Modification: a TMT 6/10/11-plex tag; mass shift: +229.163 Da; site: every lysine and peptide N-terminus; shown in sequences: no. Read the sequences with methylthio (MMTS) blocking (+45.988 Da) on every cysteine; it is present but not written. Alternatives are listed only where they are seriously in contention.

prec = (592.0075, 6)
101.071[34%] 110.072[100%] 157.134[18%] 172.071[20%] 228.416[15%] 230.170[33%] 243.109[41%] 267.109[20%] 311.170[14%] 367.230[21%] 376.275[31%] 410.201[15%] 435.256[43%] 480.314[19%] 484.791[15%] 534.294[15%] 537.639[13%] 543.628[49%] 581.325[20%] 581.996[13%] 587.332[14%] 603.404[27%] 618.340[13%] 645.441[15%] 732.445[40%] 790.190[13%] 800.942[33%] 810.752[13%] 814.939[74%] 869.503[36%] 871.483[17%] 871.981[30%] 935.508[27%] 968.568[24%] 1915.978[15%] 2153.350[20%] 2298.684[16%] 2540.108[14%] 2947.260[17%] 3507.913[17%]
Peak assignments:
110.072  immonium H
814.939  b12++
543.628  b12+++
435.256  y5++
243.109  int(AGN)
732.445  y4
869.503  y5
101.071  immonium Q
230.170  tag ion
376.275  y1
871.981  b13++ M+1
935.508  b14++
603.404  y3
968.568  y6
367.230  b1
172.071  int(GN)
267.109  int(HE)
581.325  b13+++
480.314  b2
871.483  b13++
484.791  y6++
Proposed sequence: HLLHTVNRPDSELQLAAGNALVVHENLK
Confidence: very likely
Modifications: only the fixed ones | Elemental formula: C151[13C]8H262N44[15N]2O45 | Monoisotopic mass: 3545.9836 Da | Share of listed intensity explained: 70% | Bonds covered: 10 of 27 | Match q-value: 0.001 | Residues whose order the peaks leave open: L3-E12, L15-V22, N26-L27

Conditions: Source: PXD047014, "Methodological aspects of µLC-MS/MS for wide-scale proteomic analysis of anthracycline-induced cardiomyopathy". The sample under study is from Oryctolagus cuniculus. LV myocardium lysed in SDC/urea, TCEP/MMTS, acetone precipitation, Lys-C/trypsin digestion, TMT 10-plex labelling and pooling, high-pH reversed-phase fractionation, microflow (HALO C18, 1 mm) or nanoflow LC on Q Exactive Plus, positive mode MS2. Cleavage enzyme: trypsin. Peptide fragmentation: HCD.